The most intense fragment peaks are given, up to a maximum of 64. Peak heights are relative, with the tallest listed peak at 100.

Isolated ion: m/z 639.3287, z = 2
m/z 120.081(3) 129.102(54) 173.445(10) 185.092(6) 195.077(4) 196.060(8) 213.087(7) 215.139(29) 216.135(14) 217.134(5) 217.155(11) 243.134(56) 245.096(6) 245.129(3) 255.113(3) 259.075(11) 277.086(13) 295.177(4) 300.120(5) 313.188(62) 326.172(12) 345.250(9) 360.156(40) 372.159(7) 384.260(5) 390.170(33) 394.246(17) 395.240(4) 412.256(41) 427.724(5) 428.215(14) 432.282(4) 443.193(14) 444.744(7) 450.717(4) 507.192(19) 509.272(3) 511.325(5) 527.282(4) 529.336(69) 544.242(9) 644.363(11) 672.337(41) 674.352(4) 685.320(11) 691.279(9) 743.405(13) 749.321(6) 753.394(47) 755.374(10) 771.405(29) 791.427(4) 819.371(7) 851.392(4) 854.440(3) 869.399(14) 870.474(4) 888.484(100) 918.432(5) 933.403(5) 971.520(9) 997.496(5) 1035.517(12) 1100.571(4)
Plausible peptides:
1. IEM[Oxidation]PFDPSKVV (confidence 0.99)
Chemical formula: C58H92N12O18S; Matched intensity: 67%; Cleavages seen: 8 of 10; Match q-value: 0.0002; Organism: Homo sapiens
Peak identities:
120.081 → immonium F
215.139 → a2
217.155 → y2
243.134 → b2
295.177 → internal-PSK-H2O
300.120 → internal-DPS
313.188 → internal-PSK
326.172 → b3-CH4SO
345.250 → y3
360.156 → internal-PFD
372.159 → b3-H2O
390.170 → b3
412.256 → internal-PSKV
428.215 → internal-DPSK
432.282 → y4
444.744 → y8++
507.192 → internal-M[Oxidation]PFD
511.325 → y5-H2O
529.336 → y5
544.242 → internal-PFDPS
644.363 → y6
672.337 → internal-PFDPSK
685.320 → b6-CH4SO
749.321 → b6
791.427 → y7
869.399 → b8-CH4SO
870.474 → y8-H2O
888.484 → y8
933.403 → b8
971.520 → y9-CH4SO
997.496 → b9-CH4SO
1035.517 → y9
1100.571 → y10-CH4SO

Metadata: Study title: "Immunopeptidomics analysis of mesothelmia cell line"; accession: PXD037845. Sample from Homo sapiens. No enzymatic digestion preceded the measurement of these peptides. The peptides were measured on Orbitrap Fusion.